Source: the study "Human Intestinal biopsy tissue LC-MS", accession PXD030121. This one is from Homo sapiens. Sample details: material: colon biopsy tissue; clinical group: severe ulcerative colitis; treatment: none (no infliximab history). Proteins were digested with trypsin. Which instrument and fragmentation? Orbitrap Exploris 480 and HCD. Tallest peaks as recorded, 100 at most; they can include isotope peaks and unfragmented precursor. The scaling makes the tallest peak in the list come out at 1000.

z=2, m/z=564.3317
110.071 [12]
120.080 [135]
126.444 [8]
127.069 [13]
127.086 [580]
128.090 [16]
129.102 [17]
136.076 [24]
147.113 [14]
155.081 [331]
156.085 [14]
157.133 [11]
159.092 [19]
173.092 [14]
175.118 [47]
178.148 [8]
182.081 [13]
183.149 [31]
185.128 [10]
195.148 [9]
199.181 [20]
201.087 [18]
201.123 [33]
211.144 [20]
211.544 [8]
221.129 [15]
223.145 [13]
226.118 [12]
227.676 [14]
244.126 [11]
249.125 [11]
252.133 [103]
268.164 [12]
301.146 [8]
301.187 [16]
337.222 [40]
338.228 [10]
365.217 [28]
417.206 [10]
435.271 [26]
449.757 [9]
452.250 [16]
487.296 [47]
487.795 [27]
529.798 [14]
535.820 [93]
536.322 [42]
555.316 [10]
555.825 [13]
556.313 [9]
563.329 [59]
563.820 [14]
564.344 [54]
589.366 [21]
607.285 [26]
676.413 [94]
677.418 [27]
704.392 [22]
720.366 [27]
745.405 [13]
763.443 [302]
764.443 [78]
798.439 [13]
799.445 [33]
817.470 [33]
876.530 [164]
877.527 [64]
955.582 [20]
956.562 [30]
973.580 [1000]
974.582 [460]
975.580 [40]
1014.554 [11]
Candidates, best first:
* GPPLSIQFLR (0.99)
Molecular formula: C53H86N14O13 | Calculated mass: 1126.6499 Da | Mass error: -0.9 ppm | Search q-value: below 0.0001 | Observed mass: 1126.649 Da
What each peak is: 120.080 (F immonium); 127.086 (a2); 128.090 (a2 iso1); 155.081 (b2); 156.085 (b2 iso1); 175.118 (y1); 183.149 (internal PL-CO); 201.123 (internal LS); 211.144 (internal PL); 252.133 (b3); 337.222 (a4); 338.228 (a4 iso1); 365.217 (b4); 435.271 (y3); 452.250 (b5); 487.296 (y8(2+)); 487.795 (y8(2+) iso1); 535.820 (y9(2+)); 536.322 (y9(2+) iso1); 676.413 (y5); 677.418 (y5 iso1); 763.443 (y6); 764.443 (y6 iso1); 876.530 (y7); 877.527 (y7 iso1); 956.562 (y8-NH3); 973.580 (y8); 974.582 (y8 iso1); 975.580 (y8 iso2)